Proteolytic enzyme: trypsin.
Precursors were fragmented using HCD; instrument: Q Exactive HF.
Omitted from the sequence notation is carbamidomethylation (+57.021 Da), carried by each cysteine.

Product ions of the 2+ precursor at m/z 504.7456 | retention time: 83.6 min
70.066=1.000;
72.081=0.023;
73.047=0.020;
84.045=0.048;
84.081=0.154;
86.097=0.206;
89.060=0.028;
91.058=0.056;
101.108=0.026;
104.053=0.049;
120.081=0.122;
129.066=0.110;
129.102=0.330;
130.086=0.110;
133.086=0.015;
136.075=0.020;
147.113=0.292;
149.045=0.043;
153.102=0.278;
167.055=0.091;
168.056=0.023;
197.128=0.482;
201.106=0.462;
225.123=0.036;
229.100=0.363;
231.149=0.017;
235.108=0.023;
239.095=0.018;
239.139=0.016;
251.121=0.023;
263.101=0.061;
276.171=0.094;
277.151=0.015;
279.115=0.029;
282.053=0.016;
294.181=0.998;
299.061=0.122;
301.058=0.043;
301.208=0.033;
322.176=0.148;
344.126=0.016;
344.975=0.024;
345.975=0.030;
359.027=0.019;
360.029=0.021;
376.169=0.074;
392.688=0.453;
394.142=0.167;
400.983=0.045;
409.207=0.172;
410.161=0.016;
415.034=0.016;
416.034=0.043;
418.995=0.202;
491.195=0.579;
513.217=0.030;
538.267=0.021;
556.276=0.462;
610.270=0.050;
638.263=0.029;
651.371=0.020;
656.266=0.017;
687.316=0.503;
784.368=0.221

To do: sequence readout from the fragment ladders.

A precursor at m/z 504.7456 with charge 2+ means a neutral mass of 1007.477 Da.

Stepping through the y ions from the C-terminus, beginning from water plus a proton (19.018):
y1 147.113: +128.095 = K
y2 294.181: +147.068 = F
y3 409.207: +115.026 = D
y4 556.276: +147.069 = F
y5 687.316: +131.040 = M
y6 784.368: +97.052 = P
Last y ion to whole peptide (MH+): 224.12 = an unassigned stretch

The b-ion series, read from the N-terminus, with a start of 1.007 (one proton):
b? 225.123: +224.116 = an unassigned stretch
b? 322.176: +97.053 = P

What the steps support is (224.116 Da)PMFDFK; they leave the rest open.

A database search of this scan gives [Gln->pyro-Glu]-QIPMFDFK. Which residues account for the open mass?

[Gln->pyro-Glu]-QI accounts for the 224.116 gap (calc. 224.116).
Total: 1007.479 Da calculated, 1007.477 Da from the precursor.

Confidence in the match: 0.99
Identified fragments:
immonium P	70.066
a1	84.045
immonium K-NH3	84.081
immonium L/I	86.097
immonium K	101.108
immonium M	104.053
immonium F	120.081
y1-H2O	129.102
y1-NH3	130.086
y1	147.113
a2	197.128
internal PM-CO	201.106
b2	225.123
internal PM	229.100
internal FD-CO	235.108
internal MF-CO	251.121
internal FD	263.101
y2-H2O	276.171
y2-NH3	277.151
internal MF	279.115
y2	294.181
b3	322.176
internal PMF	376.169
y6++	392.688
internal MFD	394.142
y3	409.207
internal PMFD	491.195
y4-H2O	538.267
y4	556.276
internal PMFDF	638.263
y5	687.316
y6	784.368